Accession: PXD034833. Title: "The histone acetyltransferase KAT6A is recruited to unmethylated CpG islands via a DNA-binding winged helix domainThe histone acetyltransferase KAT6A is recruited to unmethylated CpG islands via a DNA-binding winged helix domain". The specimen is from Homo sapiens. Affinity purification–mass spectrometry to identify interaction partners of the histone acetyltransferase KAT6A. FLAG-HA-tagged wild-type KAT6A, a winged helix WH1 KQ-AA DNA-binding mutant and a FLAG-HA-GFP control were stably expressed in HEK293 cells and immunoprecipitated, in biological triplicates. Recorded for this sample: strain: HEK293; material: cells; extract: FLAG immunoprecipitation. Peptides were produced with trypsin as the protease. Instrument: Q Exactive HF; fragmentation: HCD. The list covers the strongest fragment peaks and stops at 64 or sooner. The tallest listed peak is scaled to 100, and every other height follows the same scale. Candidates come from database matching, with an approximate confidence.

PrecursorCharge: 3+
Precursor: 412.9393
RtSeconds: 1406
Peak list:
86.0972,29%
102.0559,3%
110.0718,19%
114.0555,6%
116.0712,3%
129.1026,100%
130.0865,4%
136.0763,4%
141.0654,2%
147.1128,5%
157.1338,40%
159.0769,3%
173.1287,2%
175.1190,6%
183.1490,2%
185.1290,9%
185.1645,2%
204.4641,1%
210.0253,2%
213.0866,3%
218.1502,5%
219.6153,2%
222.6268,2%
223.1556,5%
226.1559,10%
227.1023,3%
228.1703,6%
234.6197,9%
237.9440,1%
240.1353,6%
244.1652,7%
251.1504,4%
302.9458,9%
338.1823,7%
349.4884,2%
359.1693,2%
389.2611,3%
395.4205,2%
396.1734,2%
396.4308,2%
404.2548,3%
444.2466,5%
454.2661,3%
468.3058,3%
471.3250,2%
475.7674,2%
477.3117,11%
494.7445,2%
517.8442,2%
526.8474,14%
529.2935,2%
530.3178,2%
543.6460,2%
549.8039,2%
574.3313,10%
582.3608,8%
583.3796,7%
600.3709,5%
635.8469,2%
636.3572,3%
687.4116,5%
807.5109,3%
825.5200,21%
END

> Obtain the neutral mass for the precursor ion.
1235.796 Da; that is (m/z − 1.00728) times 3.

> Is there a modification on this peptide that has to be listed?
None to report.

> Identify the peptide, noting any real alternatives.
ALVKPKEVKPK
Estimated probability: 0.99

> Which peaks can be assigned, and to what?
y1 147.11 | y2 244.17 | y4 471.33 | y5 600.37 | y7 825.52 | y8²⁺ 477.31 | y9²⁺ 526.85 | y10²⁺ 583.38 | y10³⁺ 389.26 | b2 185.13 | y1-H2O 129.10 | y1-NH3 130.09 | y2-H2O 226.16 | y5-H2O 582.36 | y7-H2O 807.51 | y7-H2O²⁺ 404.25 | y8-H2O²⁺ 468.31 | y9-H2O²⁺ 517.84 | a2 157.13 | internal-PKEV 454.27 | Imm-L/I 86.10 | Imm-E 102.06